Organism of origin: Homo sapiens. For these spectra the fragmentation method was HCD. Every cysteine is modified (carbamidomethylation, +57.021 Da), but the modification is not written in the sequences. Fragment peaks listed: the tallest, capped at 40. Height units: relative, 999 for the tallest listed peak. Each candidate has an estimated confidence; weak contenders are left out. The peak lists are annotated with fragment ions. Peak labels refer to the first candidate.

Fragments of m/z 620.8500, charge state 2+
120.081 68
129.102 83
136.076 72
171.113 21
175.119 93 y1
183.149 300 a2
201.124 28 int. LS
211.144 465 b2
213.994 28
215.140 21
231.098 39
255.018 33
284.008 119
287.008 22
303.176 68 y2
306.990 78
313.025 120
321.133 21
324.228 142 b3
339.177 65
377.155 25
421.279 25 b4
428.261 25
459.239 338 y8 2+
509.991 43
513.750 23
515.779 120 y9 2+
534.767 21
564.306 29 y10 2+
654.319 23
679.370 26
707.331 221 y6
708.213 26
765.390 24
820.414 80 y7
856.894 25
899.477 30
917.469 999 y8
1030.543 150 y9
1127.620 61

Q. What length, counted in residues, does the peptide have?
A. 11 amino acid residues.

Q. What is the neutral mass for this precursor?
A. Evaluating 2 × (m/z − 1.00728) gives 1239.685 Da.

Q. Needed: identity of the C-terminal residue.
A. Arginine, i.e. R.

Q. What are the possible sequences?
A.
* LPLPLSTSEQR [high]